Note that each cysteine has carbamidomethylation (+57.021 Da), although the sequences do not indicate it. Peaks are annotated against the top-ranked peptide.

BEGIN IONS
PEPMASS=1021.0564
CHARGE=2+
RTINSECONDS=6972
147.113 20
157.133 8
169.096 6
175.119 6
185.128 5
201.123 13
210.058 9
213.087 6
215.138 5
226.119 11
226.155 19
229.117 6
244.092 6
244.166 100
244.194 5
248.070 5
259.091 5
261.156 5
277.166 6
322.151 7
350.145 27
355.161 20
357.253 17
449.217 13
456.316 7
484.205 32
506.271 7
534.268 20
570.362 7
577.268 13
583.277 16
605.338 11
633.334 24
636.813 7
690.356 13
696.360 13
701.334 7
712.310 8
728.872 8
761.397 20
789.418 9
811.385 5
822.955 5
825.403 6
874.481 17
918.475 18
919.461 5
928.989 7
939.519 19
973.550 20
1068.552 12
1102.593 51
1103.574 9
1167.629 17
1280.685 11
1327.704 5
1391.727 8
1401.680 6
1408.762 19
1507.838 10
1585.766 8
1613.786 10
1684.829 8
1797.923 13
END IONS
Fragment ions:
| m/z | ion |
|---|---|
| 147.113 | y1 |
| 244.166 | y2 |
| 357.253 | y3 |
| 456.316 | y4 |
| 939.519 | y8 |
| 1068.552 | y9 |
| 1167.629 | y10 |
| 1280.685 | y11 |
| 1408.762 | y12 |
| 1507.838 | y13 |
| 822.955 | y14++ |
| 928.989 | y16++ |
| 185.128 | b2 |
| 534.268 | b5 |
| 633.334 | b6 |
| 761.397 | b7 |
| 874.481 | b8 |
| 973.550 | b9 |
| 1102.593 | b10 |
| 1327.704 | b12 |
| 728.872 | b13++ |
| 1585.766 | b14 |
| 1684.829 | b15 |
| 1797.923 | b16 |
| 226.155 | y2-H2O |
| 1391.727 | y12-NH3 |
| 157.133 | a2 |
| 506.271 | a5 |
| 605.338 | a6 |
| 201.123 | internal VE-CO |
| 213.087 | internal PD |
| 226.119 | internal PQ |
| 229.117 | internal VE |
| 259.091 | internal EE |
| 350.145 | internal PDH |
| 355.161 | internal EPQ |
| 449.217 | internal PDHV |
| 484.205 | internal EPQE |
| 583.277 | internal PQEEV |
| 690.356 | internal PDHVQI |
| 696.360 | internal PQEEVL |
Leading candidate: ALPDHVQIVEPQEEVLPK (confidence 99%)
Mods: none | Chemical formula: C92H149N23O29 | Share of listed intensity explained: 80% | Cleavages seen: 14 of 17 | Protein match: Small ribosomal subunit protein uS3 (rps-3, P48152) | Protein's organism: Caenorhabditis elegans | Observed mass: 2040.098 Da | Residues the ladder does not order: A1-L2, P3-D4, P11-Q12

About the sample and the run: Organisms in this study: Caenorhabditis elegans and Homo sapiens. Protein cleavage by trypsin. Fragment spectra were generated by HCD and measured on Q Exactive HF.